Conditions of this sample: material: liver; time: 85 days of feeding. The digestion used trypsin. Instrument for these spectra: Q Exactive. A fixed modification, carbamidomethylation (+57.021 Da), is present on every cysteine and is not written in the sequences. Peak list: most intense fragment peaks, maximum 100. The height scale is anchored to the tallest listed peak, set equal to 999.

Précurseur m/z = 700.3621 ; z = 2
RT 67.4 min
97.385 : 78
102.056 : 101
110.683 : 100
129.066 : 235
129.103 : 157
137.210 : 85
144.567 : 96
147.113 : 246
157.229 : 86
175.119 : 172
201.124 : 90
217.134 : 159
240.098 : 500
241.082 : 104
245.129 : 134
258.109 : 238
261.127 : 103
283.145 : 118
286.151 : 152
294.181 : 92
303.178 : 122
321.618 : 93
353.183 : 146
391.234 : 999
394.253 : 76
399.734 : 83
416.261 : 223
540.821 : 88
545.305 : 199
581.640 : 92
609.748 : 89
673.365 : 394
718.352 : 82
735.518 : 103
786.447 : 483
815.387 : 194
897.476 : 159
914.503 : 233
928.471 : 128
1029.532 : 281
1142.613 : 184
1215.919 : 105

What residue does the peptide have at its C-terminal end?
Arginine (R).

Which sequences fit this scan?
EQLDQLQELQR
Confidence: 0.99

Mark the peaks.
240.098  b2-18
786.447  y6
673.365  y5
1029.532  y8
258.109  b2
914.503  y7
416.261  y3
545.305  y4
1142.613  y9
175.119  y1
897.476  y7-17
286.151  y2-17
353.183  b3-18
303.178  y2
241.082  b2-17
102.056  a1

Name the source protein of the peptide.
Huntingtin-interacting protein 1-related protein (hip1, A0A8C4DZM6), residues 530 to 540.

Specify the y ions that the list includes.
y1, y2, y3, y4, y5, y6, y7, y8 and y9.

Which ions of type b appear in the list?
b2.

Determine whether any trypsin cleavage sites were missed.
Missed sites: 0.